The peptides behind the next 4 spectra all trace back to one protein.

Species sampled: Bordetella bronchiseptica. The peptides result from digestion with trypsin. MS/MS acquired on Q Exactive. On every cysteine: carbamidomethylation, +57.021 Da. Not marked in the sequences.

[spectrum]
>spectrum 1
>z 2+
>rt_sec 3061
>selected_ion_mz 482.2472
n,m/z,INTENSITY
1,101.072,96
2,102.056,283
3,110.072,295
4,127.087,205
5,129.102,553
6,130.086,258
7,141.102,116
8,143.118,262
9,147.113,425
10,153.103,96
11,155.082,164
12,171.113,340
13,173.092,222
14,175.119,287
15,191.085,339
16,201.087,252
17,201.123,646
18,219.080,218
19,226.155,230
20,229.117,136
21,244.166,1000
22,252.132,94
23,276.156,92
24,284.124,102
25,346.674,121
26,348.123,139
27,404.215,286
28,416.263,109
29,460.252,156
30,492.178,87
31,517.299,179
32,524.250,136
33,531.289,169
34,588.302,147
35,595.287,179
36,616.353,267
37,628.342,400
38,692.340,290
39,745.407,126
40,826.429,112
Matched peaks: 147.11: y1 +K, 276.16: y2 +E, 404.22: y4 +GA, 517.30: y5 +L, 745.41: y7 +EV, 219.08: b2 +M(ox)A, 348.12: b3 +E, 129.10: y1-H2O, 130.09: y1-NH3, 155.08: b2-CH4SO, 284.12: b3-CH4SO, 191.09: a2, 102.06: immonium E
Top candidate: M(ox)AEVLGAEK - very likely, 90%

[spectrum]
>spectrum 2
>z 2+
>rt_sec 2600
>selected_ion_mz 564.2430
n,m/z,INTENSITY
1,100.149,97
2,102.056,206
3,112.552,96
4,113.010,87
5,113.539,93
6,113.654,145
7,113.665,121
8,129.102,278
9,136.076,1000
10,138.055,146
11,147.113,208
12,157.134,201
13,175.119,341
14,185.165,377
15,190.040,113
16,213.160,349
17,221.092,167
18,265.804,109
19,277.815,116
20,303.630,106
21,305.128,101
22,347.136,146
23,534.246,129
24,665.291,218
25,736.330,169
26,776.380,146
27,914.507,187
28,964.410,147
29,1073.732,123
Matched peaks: 175.12: y1 +R, 534.25: y4 +TEE, 665.29: y5 +M, 736.33: y6 +A, 964.41: y9 +GGN, 221.09: b2 +YG, 102.06: immonium E, 136.08: immonium Y
Top candidate: YGGNAMTEER - near certain, 99%

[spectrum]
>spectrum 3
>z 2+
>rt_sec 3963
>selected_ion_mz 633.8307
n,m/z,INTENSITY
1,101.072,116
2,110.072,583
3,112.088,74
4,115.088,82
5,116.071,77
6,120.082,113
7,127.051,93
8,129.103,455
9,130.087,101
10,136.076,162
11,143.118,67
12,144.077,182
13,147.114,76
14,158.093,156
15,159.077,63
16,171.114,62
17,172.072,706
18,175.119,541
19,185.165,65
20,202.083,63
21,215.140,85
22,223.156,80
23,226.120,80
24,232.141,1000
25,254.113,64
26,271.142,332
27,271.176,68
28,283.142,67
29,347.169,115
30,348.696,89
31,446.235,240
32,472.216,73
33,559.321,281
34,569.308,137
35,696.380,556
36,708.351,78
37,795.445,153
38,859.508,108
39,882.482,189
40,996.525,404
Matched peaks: 175.12: y1 +R, 232.14: y2 +G, 347.17: y3 +D, 446.24: y4 +V, 559.32: y5 +I, 696.38: y6 +H, 348.70: y6²⁺, 795.45: y7 +V, 882.48: y8 +S, 996.53: y9 +N, 172.07: b2 +NG, 271.14: b3 +V, 472.22: b5 +NS, 708.35: b7 +VH, 158.09: y1-NH3, 254.11: b3-NH3, 144.08: a2, 202.08: internal-NS, 110.07: immonium H, 112.09: immonium R-NH3
Top candidate: NGVNSVHIVDGR - near certain, 99%

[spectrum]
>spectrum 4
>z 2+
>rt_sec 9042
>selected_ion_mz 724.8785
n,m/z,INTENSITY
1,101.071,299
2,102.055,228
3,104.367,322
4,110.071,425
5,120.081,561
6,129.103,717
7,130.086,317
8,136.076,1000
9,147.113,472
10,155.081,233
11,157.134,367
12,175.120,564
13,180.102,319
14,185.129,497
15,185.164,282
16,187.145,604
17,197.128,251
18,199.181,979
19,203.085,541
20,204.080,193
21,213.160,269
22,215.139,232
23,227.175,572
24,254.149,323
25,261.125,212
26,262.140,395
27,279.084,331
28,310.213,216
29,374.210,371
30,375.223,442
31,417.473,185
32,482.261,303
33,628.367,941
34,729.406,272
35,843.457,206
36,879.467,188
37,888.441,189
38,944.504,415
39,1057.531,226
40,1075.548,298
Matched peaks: 147.11: y1 +K, 262.14: y2 +D, 375.22: y3 +L, 628.37: y6 +PGV, 843.46: y8 +NT, 944.50: y9 +T, 1075.55: y10 +M, 227.18: b2 +LL, 374.21: b3 +M(ox), 129.10: y1-H2O, 130.09: y1-NH3, 1057.53: y10-H2O, 310.21: b3-CH4SO, 199.18: a2, 254.15: internal-PGV, 482.26: internal-PGVLD
Top candidate: LLM(ox)MTNTPGVLDK - near certain, 99%

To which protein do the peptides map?
Acetylglutamate kinase (argB, Q7WEW1).

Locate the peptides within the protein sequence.
YGGNAMTEER (39-48), MAEVLGAEK (207-215), LLMMTNTPGVLDK (216-228), NGVNSVHIVDGR (267-278).

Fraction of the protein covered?
Out of 300 residues, 44; that is 15%.